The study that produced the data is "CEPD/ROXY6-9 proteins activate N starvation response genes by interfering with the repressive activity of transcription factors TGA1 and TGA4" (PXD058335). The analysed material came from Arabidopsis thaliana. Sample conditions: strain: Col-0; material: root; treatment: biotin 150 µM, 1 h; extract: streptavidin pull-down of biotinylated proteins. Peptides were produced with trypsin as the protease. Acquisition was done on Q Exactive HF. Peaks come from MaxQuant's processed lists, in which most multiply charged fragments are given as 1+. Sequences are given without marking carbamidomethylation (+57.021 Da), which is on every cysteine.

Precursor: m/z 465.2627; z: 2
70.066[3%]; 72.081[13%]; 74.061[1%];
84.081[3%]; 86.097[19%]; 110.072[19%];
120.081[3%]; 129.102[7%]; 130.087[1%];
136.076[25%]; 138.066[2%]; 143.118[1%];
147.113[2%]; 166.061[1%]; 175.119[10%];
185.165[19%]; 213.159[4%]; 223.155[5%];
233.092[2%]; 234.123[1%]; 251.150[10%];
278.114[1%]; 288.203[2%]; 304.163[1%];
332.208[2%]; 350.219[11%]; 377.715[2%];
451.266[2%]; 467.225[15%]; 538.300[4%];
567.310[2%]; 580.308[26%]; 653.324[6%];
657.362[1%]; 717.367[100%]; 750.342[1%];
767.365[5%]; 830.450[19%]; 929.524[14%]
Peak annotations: y1 +R (175.119); y2 +E (304.163); y3 +Y (467.225); y4 +L (580.308); y5 +H (717.367); y6 +L (830.450); b2 +VL (213.159); b3 +H (350.219); b3-H2O (332.208); a2 (185.165); p (929.524); int. LH-CO (223.155); int. LH (251.150); Imm-V (72.081); Imm-L/I (86.097); Imm-H (110.072); Imm-Y (136.076)
Ranking: {"VLHLYER": 0.99}
Modified residues: none; Calculated mass: 928.5131 Da; Mass error: -2.4 ppm; Matched intensity: 85%; Bond coverage: 6 of 6; Peptide ends: one end was not made by the enzyme; Residues whose order the peaks leave open: none